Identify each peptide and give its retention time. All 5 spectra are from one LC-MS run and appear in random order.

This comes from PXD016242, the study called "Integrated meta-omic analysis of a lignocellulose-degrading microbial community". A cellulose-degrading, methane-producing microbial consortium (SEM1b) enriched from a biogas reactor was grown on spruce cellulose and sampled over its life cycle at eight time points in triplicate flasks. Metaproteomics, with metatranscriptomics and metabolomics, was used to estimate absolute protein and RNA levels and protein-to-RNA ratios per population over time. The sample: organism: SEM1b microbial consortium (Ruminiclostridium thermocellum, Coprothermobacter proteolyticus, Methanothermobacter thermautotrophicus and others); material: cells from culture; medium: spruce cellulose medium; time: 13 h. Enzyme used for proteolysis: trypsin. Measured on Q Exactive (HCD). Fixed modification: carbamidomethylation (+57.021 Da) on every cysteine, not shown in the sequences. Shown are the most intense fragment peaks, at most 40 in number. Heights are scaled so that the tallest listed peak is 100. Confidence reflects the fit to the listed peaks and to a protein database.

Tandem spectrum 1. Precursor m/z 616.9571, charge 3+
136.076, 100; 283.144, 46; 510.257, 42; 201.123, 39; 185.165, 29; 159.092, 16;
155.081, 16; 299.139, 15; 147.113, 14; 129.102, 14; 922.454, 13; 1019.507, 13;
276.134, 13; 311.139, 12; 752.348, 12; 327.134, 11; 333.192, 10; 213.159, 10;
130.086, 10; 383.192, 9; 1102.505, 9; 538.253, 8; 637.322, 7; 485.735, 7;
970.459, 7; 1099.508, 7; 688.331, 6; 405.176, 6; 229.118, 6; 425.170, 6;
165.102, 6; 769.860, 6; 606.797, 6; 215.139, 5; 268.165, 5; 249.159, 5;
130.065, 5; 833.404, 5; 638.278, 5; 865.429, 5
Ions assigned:
y1: 147.113
y2: 333.192
y6: 833.404
y7: 970.459
y7++: 485.735
y8: 1099.508
y9++: 606.797
y10++: 688.331
y11++: 769.860
b2: 311.139
y1-H2O: 129.102
y1-NH3: 130.086
a2: 283.144
internal YY-CO: 299.139
internal YY: 327.134
immonium Y: 136.076
immonium W: 159.092
Likeliest peptide: YFYYLEHEEELWK, probability 0.99
Eluted at 35.1 min

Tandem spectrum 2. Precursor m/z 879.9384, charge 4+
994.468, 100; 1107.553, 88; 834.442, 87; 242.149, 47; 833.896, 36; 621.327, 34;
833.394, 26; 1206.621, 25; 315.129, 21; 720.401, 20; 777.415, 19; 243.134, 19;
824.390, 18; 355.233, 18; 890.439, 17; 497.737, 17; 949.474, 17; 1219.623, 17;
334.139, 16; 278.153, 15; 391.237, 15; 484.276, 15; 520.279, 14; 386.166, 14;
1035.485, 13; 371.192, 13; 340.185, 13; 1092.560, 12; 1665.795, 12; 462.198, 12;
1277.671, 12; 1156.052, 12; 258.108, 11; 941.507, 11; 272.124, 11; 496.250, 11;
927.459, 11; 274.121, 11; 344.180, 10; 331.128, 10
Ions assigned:
y2: 278.153
y3: 391.237
y4: 520.279
y5: 621.327
y6: 720.401
y7: 777.415
y8: 834.442
y9: 994.468
y9++: 497.737
y10: 1107.553
y11: 1206.621
b3: 242.149
b4: 355.233
b5: 484.276
b11: 1219.623
b15: 1665.795
b15++: 833.394
b21++: 1156.052
b15-H2O++: 824.390
internal LE: 243.134
internal EQ: 258.108
internal LC: 274.121
internal GEQ: 315.129
internal FGE: 334.139
internal LET: 344.180
internal GEQA: 386.166
internal FGEQ: 462.198
b15++ M+1: 833.896
Likeliest peptide: AGILETTFKEETETDLFGEQAVLCGGVTELMK, probability 0.99
Eluted at 56.6 min

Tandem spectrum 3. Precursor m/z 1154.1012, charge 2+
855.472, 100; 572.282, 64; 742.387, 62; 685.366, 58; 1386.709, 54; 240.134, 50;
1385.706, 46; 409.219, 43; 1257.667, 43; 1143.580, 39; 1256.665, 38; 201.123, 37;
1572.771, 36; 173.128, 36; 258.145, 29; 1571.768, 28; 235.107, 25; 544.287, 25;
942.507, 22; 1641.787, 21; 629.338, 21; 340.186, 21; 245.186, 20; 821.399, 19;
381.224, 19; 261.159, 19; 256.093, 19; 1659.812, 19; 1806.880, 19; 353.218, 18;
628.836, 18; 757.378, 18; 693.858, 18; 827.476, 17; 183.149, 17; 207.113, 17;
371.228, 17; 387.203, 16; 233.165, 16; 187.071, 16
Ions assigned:
y2: 245.186
b2: 201.123
b4: 409.219
b5: 572.282
b6: 685.366
b7: 742.387
b8: 855.472
b9: 942.507
b11: 1143.580
b12: 1256.665
b12++: 628.836
b13: 1385.706
b15: 1571.768
y4-H2O: 371.228
b16-NH3: 1641.787
a2: 173.128
a4: 381.224
a5: 544.287
a8: 827.476
internal EG: 187.071
internal SF-CO: 207.113
internal FL-CO: 233.165
internal SF: 235.107
internal GIS-H2O: 240.134
internal GIS: 258.145
internal FL: 261.159
b12++ M+1: 629.338
b12 M+1: 1257.667
b13 M+1: 1386.709
b15 M+1: 1572.771
Likeliest peptide: TVAHYLGISSNLEGESFLGSIL, probability 0.99
Eluted at 57.8 min

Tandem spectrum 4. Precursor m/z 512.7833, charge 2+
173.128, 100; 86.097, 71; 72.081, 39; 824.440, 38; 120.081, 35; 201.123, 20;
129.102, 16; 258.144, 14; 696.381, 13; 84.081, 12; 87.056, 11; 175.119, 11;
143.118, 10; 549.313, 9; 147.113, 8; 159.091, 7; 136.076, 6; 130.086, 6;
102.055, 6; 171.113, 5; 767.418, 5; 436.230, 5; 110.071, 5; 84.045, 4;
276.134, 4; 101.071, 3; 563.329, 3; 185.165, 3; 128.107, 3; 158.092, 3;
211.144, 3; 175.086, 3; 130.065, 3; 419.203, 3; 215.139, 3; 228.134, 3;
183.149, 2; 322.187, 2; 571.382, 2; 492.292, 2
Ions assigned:
y1: 175.119
y2: 322.187
y3: 436.230
y4: 549.313
y5: 696.381
y6: 767.418
y7: 824.440
b2: 201.123
b3: 258.144
y1-NH3: 158.092
y3-NH3: 419.203
a2: 173.128
internal LG-CO: 143.118
internal LG: 171.113
internal LN: 228.134
internal GAF: 276.134
immonium L/I: 86.097
immonium N: 87.056
immonium F: 120.081
Likeliest peptide: SLGAFLNFR, probability 0.99
Eluted at 36.1 min

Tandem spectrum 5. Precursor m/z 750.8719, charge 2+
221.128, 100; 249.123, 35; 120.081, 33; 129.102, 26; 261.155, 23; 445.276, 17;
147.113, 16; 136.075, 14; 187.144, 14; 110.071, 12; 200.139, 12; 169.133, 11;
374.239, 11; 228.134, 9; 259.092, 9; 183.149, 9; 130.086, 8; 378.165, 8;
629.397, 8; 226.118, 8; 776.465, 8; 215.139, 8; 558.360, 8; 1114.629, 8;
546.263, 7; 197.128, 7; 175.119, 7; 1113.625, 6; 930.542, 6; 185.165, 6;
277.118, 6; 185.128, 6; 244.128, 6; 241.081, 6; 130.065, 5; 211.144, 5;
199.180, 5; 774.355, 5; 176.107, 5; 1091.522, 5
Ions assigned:
y1: 147.113
y2: 261.155
y3: 374.239
y4: 445.276
y5: 558.360
y6: 629.397
y7: 776.465
b2: 249.123
b3: 378.165
y1-H2O: 129.102
y1-NH3: 130.086
y2-NH3: 244.128
y9-CH4SO: 930.542
a2: 221.128
internal AL: 185.128
internal LN-CO: 200.139
internal LN: 228.134
internal EE-H2O: 241.081
internal EE: 259.092
internal FE: 277.118
immonium F: 120.081
Likeliest peptide: TFEEAM(ox)FALALNK, probability 0.99
Eluted at 35.2 min